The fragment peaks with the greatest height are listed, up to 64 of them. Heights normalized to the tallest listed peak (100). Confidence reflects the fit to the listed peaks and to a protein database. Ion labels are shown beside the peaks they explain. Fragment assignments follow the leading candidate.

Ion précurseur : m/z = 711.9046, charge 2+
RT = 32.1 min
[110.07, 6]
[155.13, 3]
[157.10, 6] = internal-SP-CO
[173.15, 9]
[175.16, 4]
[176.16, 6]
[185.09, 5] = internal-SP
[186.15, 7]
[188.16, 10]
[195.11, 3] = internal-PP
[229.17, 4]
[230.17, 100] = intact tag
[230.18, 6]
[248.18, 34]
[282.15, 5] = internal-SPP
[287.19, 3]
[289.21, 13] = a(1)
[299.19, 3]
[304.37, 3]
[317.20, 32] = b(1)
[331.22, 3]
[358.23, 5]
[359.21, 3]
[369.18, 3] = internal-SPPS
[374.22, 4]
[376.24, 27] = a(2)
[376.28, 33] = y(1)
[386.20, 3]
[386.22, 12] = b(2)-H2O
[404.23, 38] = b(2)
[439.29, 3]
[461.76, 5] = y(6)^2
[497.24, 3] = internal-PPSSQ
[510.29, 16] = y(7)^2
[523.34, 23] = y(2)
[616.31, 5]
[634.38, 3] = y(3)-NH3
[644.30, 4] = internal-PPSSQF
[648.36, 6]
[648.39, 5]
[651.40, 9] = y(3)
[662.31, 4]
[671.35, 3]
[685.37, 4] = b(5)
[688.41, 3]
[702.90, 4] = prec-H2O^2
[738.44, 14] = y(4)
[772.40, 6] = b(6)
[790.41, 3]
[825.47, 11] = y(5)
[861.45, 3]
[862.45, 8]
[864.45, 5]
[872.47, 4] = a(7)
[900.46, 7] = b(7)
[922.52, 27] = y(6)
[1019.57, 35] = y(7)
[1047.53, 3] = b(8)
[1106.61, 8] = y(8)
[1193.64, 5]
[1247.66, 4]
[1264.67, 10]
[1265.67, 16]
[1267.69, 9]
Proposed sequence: (tmt)-SSPPSSQFK(tmt)
How sure: 99%
Elemental formula: C58[13C]8H105N13[15N]2O19 | Theoretical neutral mass: 1421.7920 Da | Species: Homo sapiens | Precursor neutral mass: 1421.795 Da | Order not fixed by the main ion series: none

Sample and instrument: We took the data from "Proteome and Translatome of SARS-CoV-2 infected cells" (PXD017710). Species of origin: Homo sapiens. Sample details: run type: fraction series; material: cells; fraction: 5. Cleavage enzyme: trypsin. Peptides were fragmented with HCD and the spectra were recorded on Q Exactive HF.